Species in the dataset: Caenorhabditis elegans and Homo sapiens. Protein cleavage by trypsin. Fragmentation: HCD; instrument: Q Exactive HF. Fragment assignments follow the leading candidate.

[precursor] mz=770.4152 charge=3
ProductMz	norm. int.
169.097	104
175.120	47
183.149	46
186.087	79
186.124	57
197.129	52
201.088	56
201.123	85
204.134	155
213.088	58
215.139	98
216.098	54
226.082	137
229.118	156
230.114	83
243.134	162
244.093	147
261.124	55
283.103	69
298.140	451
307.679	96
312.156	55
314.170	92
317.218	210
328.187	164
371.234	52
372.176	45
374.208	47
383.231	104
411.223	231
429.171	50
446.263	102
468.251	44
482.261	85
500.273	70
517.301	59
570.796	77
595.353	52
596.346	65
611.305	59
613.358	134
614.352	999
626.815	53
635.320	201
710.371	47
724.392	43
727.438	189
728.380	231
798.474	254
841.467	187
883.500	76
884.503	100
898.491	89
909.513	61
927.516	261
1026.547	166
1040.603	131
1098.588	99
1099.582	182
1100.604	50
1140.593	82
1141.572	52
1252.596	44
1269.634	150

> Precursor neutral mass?
Mass (neutral) 2308.224 Da, computed as (m/z − 1.00728) × 3.

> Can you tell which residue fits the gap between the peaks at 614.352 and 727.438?
Gap: 113.086 | Match: leucine or isoleucine (L/I) | Residue mass: 113.084

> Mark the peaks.
169.097 = internal PA; 186.087 = internal GQ; 186.124 = y2-H2O; 201.088 = internal EA; 201.123 = internal LD-CO; 204.134 = y2; 215.139 = internal LE-CO; 216.098 = internal NE-CO; 226.082 = internal NE-H2O; 229.118 = internal LD; 243.134 = internal LE; 244.093 = internal NE; 298.140 = internal PAE; 307.679 = y6++; 314.170 = internal LEA; 317.218 = y3; 371.234 = b3; 372.176 = internal LEE; 411.223 = internal EALP; 429.171 = internal GQNE; 446.263 = y4; 482.261 = b4-H2O; 500.273 = b4; 517.301 = y5; 570.796 = b10++; 595.353 = b5-H2O; 596.346 = y6-H2O; 613.358 = b5; 614.352 = y6; 626.815 = b11-NH3++; 635.320 = b11++; 710.371 = b6-H2O; 727.438 = y7; 728.380 = b6; 798.474 = y8; 841.467 = b7; 898.491 = b8; 909.513 = y9-H2O; 927.516 = y9; 1026.547 = b9; 1040.603 = y10; 1140.593 = b10; 1252.596 = b11-NH3; 1269.634 = b11

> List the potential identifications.
KLEELDLGQNELEALPAEIGK
Est. probability: 99%
Other contenders: n/a

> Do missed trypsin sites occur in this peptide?
Total missed: 1 (after K1).

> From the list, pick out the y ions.
y2, y3, y4, y5, y6, y7, y8, y9 and y10.

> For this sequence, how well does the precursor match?
Error +3.3 ppm vs. calculated m/z 770.4127.

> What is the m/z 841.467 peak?
m/z 841.467, ion b7, the first 7 residues (KLEELDL), charge 1+.